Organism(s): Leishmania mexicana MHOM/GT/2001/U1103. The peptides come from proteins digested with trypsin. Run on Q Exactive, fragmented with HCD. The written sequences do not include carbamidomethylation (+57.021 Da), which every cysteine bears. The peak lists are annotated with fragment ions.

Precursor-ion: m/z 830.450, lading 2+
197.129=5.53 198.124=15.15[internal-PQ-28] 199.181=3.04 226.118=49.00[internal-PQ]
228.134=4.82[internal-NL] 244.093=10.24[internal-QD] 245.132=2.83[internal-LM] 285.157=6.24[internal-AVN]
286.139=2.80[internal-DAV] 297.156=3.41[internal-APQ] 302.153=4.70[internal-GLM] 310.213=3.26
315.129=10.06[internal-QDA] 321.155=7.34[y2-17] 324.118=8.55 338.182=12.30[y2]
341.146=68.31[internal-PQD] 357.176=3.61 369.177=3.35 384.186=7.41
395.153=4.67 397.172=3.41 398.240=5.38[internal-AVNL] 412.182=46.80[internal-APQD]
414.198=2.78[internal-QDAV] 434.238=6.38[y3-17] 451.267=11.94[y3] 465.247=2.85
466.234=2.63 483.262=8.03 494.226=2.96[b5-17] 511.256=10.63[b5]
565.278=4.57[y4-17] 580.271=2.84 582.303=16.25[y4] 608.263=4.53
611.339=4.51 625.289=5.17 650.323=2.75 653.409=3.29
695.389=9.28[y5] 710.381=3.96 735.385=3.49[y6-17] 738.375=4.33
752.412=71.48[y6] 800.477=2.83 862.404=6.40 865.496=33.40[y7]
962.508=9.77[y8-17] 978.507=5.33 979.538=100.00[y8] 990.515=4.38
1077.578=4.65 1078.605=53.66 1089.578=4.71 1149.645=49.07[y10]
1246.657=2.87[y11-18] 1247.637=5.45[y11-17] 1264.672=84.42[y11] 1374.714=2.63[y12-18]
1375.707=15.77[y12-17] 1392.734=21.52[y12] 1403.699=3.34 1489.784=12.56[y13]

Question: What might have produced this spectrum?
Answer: VAPQDAVNLGLMLYR
Match confidence: very high

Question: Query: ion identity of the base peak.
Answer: Peak at m/z 979.538, assigned y8: the last 8 residues (NLGLMLYR), charge 1+.

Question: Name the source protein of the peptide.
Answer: Clathrin heavy chain (LMXM_36_1630, E9AST4), residues 527 to 541.